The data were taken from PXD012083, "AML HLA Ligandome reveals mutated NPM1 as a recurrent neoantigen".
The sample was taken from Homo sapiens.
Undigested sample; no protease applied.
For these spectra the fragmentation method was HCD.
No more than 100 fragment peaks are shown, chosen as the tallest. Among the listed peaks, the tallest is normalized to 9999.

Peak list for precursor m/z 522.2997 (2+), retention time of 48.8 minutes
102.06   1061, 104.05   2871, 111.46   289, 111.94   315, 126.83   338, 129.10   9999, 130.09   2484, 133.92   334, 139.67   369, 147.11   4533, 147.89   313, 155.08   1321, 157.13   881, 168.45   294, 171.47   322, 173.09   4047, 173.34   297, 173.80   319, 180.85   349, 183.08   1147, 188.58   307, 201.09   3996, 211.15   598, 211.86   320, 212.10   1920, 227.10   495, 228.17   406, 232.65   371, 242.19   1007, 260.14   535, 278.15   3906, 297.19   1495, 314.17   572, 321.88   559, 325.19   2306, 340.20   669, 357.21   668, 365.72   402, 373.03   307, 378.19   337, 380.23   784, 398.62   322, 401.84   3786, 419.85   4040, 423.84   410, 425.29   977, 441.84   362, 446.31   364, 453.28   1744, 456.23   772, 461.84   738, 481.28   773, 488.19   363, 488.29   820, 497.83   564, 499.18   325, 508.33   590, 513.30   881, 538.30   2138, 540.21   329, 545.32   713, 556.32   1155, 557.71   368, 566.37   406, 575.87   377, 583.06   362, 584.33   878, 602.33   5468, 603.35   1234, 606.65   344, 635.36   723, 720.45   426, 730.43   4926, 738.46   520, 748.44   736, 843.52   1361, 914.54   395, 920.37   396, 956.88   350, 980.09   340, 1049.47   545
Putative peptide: EALKGGPLMK
Estimated confidence: very strong
Modified residues: none
Molecular formula: C46H82N12O13S
Backbone bonds with an ion: 8 of 9
From protein: A-kinase anchor protein 13 (AKAP13, Q12802)
Species: Homo sapiens
Neutral mass: 1042.585 Da
Order not shown by the fragments: P7-L8
Assigned peaks: 147.11 -> y1+ | 278.15 -> y2+ | 488.29 -> y4+ | 545.32 -> y5+ | 602.33 -> y6+ | 730.43 -> y7+ | 365.72 -> y7++ | 843.52 -> y8+ | 914.54 -> y9+ | 201.09 -> b2+ | 314.17 -> b3+ | 556.32 -> b6+ | 129.10 -> y1-H2O+ | 130.09 -> y1-NH3+ | 260.14 -> y2-H2O+ | 357.21 -> y7-NH3++ | 183.08 -> b2-H2O+ | 481.28 -> b5-H2O+ | 538.30 -> b6-H2O+ | 635.36 -> b7-H2O+ | 748.44 -> b8-H2O+ | 102.06 -> a1+ | 173.09 -> a2+ | 513.30 -> p-H2O++ | 155.08 -> int(GP) | 211.15 -> int(PL) | 212.10 -> int(GGP) | 242.19 -> int(LK) | 325.19 -> int(GGPL) | 340.20 -> int(KGGP) | 104.05 -> immonium M